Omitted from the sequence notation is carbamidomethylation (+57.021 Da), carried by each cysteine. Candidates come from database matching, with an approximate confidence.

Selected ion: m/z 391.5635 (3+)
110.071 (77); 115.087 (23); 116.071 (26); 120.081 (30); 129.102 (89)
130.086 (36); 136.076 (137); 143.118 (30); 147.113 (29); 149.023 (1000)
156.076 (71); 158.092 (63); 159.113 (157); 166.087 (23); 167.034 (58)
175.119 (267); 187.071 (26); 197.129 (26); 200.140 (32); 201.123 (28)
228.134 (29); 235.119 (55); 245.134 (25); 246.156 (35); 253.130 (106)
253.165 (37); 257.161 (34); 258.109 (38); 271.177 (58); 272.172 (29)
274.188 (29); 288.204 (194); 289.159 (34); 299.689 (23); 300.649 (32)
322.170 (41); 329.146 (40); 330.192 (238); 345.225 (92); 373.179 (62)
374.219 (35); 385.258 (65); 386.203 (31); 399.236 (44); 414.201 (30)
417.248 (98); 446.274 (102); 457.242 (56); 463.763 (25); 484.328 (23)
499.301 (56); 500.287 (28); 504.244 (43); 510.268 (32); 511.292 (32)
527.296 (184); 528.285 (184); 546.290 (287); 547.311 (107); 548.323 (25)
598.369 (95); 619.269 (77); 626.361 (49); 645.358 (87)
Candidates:
- IREAGVTTAVR (firm, 99%)
Mods: none
Chemical formula: C49H89N17O16
Backbone bonds with an ion: 7 of 10
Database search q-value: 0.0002
Measured neutral mass: 1171.669 Da
Residues whose order the peaks leave open: I1-E3, A4-G5
Marked peaks:
158.092  y1-NH3
175.119  y1
253.165  b2-NH3
257.161  y2-NH3
274.188  y2
345.225  y3
399.236  b3
446.274  y4
499.301  a5
510.268  b5-NH3
527.296  b5
598.369  a6
626.361  b6
Further peaks fit a co-eluting peptide: AKGEAAVEEIR [z=3] - b2 200.140, y2 288.204, b4 386.203, y3 417.248, b5 457.242, y4 546.290, y5 645.358

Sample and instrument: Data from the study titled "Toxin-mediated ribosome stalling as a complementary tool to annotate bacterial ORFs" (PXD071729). The sample under study is from Mycobacterium tuberculosis H37Rv. The protein sample was treated with trypsin for digestion. Tandem mass spectra were obtained on Orbitrap Eclipse.